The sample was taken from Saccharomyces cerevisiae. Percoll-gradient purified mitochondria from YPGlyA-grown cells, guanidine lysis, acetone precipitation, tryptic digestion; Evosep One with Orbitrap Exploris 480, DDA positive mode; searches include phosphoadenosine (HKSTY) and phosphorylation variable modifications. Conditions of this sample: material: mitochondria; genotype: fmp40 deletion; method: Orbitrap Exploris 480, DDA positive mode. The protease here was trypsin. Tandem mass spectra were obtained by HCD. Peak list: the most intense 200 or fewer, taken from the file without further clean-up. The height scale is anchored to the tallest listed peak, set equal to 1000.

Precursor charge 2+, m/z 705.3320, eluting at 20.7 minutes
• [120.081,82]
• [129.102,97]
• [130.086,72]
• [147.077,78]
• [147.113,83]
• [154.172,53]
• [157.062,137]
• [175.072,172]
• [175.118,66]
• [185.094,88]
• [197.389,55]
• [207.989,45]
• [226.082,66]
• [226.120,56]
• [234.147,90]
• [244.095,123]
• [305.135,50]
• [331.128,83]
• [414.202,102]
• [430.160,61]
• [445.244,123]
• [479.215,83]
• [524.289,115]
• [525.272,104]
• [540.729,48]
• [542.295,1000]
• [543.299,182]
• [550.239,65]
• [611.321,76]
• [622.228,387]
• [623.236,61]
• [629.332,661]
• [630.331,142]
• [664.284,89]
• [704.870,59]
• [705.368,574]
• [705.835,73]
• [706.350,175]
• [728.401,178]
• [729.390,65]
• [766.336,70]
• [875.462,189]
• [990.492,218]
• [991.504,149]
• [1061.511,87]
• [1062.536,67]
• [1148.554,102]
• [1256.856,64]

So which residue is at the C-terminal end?
Lysine [K].

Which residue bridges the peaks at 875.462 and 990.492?
Observed difference: 115.030. Matching residue: aspartate (D). Residue mass: 115.027.

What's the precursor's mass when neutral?
From (m/z − 1.00728) × 2 we get 1408.649 Da.

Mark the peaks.
y5 542.295, y6 629.332, y9 990.492, y8 875.462, y5 M+1 543.299, y7 728.401, b2 175.072, y9 M+1 991.504, y6 M+1 630.331, b2-H2O 157.062, b3-H2O 244.095, y4 445.244, y5-H2O 524.289, y5-NH3 525.272, y11 1148.554, y1-H2O 129.102, y2 234.147, int. SP 185.094, y10 1061.511, y1 147.113, b4-H2O 331.128, Imm-F 120.081, a2 147.077, y6-H2O 611.321, y1-NH3 130.086

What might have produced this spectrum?
SSSSADFVSPPNSK
Estimated probability: 0.99

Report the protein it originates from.
NADH kinase POS5, mitochondrial (POS5, Q06892), residues 44 to 57.